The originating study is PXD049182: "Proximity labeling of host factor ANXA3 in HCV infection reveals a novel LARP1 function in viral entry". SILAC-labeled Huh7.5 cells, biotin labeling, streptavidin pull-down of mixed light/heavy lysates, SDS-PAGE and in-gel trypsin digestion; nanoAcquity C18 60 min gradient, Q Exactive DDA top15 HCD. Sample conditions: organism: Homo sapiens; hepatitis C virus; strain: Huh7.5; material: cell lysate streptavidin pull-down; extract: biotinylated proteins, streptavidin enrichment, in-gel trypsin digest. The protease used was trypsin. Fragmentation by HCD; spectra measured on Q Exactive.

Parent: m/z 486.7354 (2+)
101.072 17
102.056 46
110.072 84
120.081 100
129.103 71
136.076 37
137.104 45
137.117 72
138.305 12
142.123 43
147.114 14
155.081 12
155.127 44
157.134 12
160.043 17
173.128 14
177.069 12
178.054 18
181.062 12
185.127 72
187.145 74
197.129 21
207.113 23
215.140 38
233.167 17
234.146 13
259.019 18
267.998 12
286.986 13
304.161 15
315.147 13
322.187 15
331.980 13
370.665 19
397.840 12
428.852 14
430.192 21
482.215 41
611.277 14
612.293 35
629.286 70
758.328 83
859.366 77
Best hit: ITEFC(+57.02)HR(+10.01)
Match confidence: almost certain
Mods: carbamidomethylation on C5 and a heavy SILAC label on R7 | Formula: C35[13C]6H63N9[15N]4O12S | Precursor mass error: +4.1 ppm | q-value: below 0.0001 | From protein: Protein disulfide-isomerase (P4HB, P07237) | Protein positions: 339-345 | Precursor neutral mass: 971.456 Da | Stretches of unproven order: none
Peak labels: [(102.056, "Imm-E"), (110.072, "Imm-H"), (120.081, "Imm-F"), (185.127, "y1"), (187.145, "a2"), (197.129, "b2-H2O"), (215.140, "b2"), (315.147, "y4++"), (322.187, "y2"), (370.665, "y5-H2O++"), (430.192, "y6++"), (482.215, "y3"), (611.277, "y4-H2O"), (629.286, "y4"), (758.328, "y5")]